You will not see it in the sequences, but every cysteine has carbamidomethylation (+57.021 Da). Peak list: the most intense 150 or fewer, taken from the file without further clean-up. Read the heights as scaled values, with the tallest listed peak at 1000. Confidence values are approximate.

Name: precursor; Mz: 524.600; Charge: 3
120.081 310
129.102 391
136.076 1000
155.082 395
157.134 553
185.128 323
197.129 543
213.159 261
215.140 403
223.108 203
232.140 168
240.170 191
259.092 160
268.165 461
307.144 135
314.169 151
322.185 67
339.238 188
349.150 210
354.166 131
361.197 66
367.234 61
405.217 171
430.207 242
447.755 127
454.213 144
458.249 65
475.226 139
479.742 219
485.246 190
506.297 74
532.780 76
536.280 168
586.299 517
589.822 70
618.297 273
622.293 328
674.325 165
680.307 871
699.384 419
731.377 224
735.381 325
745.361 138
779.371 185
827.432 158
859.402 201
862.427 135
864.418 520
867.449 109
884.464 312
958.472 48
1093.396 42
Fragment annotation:
120.081 → immonium F
129.102 → y1-H2O
215.140 → a2
354.166 → b3-H2O
405.217 → y3-NH3
430.207 → y7^2
479.742 → y8^2
536.280 → y9^2
674.325 → y5
745.361 → y6
859.402 → y7
958.472 → y8
Best hit: EIEELVNAHDQFK, fairly high, 90%
Matched intensity: 20%
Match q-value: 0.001
From protein: Alpha-actinin, sarcomeric (atn-1, Q23158)
Organism: Caenorhabditis elegans
Neutral mass: 1570.778 Da
Order taken from the database: E1-E4, H9-K13
Likely also present: GPIVPEFCK, charge 2, m/z 523.77; its peaks: b2 155.082, b3 268.165, y2 307.144, b4 367.234, y3 454.213, y5 680.307, y6 779.371

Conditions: The sample material stems from Caenorhabditis elegans. Conditions of this sample: material: whole worms; extract: tryptic digest of worm lysate. Protein digestion was performed with trypsin. Instrument for these spectra: Q Exactive.